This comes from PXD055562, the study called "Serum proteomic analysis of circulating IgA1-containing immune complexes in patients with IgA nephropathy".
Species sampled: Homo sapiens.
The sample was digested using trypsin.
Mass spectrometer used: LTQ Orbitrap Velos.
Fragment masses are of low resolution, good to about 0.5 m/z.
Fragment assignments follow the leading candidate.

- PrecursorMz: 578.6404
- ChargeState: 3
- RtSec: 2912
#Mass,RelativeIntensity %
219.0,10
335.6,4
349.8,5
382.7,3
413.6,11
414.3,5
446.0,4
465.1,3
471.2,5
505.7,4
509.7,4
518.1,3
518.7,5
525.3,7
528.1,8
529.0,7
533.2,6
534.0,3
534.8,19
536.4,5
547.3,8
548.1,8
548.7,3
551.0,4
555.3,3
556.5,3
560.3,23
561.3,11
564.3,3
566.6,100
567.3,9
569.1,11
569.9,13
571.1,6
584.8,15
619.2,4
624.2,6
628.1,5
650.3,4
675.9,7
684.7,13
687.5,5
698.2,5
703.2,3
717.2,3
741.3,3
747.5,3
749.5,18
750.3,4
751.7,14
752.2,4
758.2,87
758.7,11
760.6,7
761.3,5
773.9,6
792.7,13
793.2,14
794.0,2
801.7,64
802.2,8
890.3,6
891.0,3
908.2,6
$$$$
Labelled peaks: y2+ +SL 219.0; y8+ 908.2; b6+ 698.2; b7++ +Q 413.6; b9++ +DN 528.1; b10++ +I 584.8; b12++ +SL 684.7; b13++ +F 758.2; b14++ +S 801.7; y5-H2O+ 548.1; y13-H2O++ 751.7; b14-H2O++ 792.7
Likeliest peptide: NVKENIQDNISLFSL, confident
Chemical formula: C76H124N20O26; Monoisotopic mass: 1732.8996 Da; Explained intensity: 38%; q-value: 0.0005; Protein match: Inter-alpha-trypsin inhibitor heavy chain H2 (ITIH2, P19823); Protein positions: 437-451; Protein's organism: Homo sapiens